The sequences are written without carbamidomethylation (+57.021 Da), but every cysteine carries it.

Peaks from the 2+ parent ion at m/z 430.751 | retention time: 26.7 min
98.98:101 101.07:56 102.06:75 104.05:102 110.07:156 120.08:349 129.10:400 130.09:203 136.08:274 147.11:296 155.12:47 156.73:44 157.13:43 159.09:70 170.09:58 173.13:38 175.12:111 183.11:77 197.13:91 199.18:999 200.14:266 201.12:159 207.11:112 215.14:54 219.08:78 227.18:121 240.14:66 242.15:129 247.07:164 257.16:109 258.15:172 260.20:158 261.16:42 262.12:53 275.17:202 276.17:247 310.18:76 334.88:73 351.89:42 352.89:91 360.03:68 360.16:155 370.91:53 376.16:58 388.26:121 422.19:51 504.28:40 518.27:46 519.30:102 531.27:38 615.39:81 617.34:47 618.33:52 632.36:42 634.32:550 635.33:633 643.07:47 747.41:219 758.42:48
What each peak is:
ion	m/z
y1	147.11
y2	275.17
y3	388.26
y4	519.30
y5	634.32
y6	747.41
b2	227.18
y1-H2O	129.10
y1-NH3	130.09
y2-H2O	257.16
y2-NH3	258.15
a2	199.18
internal IDM	360.16
imm(Q)	101.07
imm(M)	104.05
Ranking:
  LIDMLQK, probability 99%
Mods: none
Molecular formula: C38H69N9O11S
Share of listed intensity explained: 45%
Cleavages seen: 6 of 6
Order taken from the database: none

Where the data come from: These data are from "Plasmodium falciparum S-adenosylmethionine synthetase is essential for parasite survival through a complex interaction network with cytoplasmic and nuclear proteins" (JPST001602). The sample: organism: Plasmodium falciparum; strain: NF54; extract: streptavidin pull-down of biotinylated proteins; method: nanoLC-MS/MS Orbitrap Exploris 480 DDA positive mode. The digest was prepared with trypsin. The experiment used HCD for fragmentation.